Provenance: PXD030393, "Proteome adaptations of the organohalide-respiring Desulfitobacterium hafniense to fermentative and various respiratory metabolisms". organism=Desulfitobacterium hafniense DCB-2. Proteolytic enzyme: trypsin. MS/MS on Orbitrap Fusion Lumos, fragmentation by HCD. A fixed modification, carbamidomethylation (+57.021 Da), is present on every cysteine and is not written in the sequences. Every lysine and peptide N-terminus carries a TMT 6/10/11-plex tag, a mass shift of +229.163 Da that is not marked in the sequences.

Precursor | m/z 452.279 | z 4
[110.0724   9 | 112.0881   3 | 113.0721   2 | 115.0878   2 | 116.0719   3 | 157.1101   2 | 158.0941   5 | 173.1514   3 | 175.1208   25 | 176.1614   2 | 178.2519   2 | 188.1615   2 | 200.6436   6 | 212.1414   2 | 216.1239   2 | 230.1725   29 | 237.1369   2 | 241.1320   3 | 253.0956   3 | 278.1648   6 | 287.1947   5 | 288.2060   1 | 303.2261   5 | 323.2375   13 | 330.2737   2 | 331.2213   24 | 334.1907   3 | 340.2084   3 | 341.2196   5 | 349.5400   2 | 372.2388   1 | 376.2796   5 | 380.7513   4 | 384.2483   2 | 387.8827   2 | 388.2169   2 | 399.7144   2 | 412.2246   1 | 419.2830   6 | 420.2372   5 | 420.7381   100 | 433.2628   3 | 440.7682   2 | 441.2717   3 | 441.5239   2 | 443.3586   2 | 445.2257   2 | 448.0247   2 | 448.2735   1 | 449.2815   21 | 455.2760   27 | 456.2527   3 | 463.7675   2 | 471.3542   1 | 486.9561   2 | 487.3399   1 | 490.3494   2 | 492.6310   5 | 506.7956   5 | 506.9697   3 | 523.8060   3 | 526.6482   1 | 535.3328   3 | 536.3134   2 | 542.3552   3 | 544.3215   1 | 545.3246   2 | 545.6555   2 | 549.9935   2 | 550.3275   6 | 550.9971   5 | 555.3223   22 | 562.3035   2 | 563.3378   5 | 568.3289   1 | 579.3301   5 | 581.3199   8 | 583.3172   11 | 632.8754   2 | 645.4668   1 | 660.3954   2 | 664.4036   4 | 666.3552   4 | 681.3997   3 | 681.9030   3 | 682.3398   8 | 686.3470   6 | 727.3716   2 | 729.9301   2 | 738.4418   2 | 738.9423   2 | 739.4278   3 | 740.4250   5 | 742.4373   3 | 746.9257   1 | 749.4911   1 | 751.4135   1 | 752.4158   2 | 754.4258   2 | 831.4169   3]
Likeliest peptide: TPPRIDHDKIR
How sure: 0.99
Modified residues: only the fixed ones
Molecular formula: C74[13C]8H138N22[15N]2O21
Cleavages seen: 8 of 10
Peak assignments: 110.0724 imm. H | 112.0881 imm. R-NH3 | 157.1101 y1-H2O | 158.0941 y1-NH3 | 175.1208 y1 | 230.1725 whole tag | 288.2060 y2 | 303.2261 a1 | 323.2375 y3(2+) | 331.2213 b1 | 341.2196 b4(2+) | 349.5400 b7(3+) | 372.2388 y4-NH3(2+) | 380.7513 y4(2+) | 387.8827 b8(3+) | 388.2169 b8(3+)+i | 440.7682 y5-NH3(2+) | 448.0247 precursor-NH3(4+) | 448.2735 precursor-NH3(4+)+i | 449.2815 y5(2+) | 455.2760 b6(2+) | 492.6310 y10(3+) | 506.7956 y6(2+) | 506.9697 b9(3+) | 523.8060 b7(2+) | 563.3378 y7(2+) | 579.3301 int PPRID | 581.3199 b8(2+) | 632.8754 y8-NH3(2+) | 645.4668 y3 | 664.4036 b4-NH3 | 681.3997 y9-NH3(2+) | 681.9030 y9-NH3(2+)+i | 729.9301 y10-NH3(2+) | 738.4418 y10(2+) | 738.9423 y10(2+)+i